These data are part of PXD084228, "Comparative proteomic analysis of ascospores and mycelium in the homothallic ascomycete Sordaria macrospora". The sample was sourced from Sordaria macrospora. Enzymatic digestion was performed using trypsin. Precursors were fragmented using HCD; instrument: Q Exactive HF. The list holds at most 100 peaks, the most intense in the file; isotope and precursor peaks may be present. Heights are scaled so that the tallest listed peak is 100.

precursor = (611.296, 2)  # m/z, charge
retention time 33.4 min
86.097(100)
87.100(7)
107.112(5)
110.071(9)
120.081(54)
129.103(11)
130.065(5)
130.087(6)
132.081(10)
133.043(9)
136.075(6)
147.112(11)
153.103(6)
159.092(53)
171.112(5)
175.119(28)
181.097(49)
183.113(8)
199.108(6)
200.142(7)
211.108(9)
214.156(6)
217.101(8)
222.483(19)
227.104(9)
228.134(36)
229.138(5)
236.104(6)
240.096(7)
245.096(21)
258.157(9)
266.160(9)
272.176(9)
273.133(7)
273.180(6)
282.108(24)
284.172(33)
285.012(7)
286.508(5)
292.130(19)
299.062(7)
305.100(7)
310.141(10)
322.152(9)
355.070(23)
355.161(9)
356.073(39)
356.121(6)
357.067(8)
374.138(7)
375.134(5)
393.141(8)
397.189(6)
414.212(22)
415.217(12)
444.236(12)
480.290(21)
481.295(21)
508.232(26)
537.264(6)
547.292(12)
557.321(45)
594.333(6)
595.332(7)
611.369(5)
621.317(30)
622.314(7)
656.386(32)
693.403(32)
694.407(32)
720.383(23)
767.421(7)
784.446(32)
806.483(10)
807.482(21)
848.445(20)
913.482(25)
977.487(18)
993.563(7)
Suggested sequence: M[Oxidation]PEQVLWM[Oxidation]R (0.99)
Modified residues: oxidation on M1 and oxidation on M8; Monoisotopic mass: 1220.5682 Da; Bonds covered: 7 of 8; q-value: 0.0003; Protein match: Ribosomal protein L19 (SMACR_12706, A0A8S8ZZE1); Location: 89-97; Precursor neutral mass: 1220.577 Da
Explained peaks: 86.10 = imm. L/I; 87.10 = imm. L/I isotope; 159.09 = imm. W; 175.12 = y(1)+; 181.10 = b(2)-CH4SO+; 217.10 = a(2)+; 245.10 = b(2)+; 258.16 = y(2)-CH4SO+; 310.14 = b(3)-CH4SO+; 322.15 = y(2)+; 355.16 = int(PEQ); 374.14 = b(3)+; 444.24 = y(3)-CH4SO+; 508.23 = y(3)+; 537.26 = b(5)-CH4SO+; 557.32 = y(4)-CH4SO+; 621.32 = y(4)+; 656.39 = y(5)-CH4SO+; 720.38 = y(5)+; 784.45 = y(6)-CH4SO+; 848.45 = y(6)+; 977.49 = y(7)+
Likely also present: INWIVNPVHK, 2+, precursor 610.35. Ions: 147.11 = y(1)+; 228.13 = b(2)+; 284.17 = y(2)+; 414.21 = b(3)+; 480.29 = y(4)+; 594.33 = y(5)+; 693.40 = y(6)+; 806.48 = y(7)+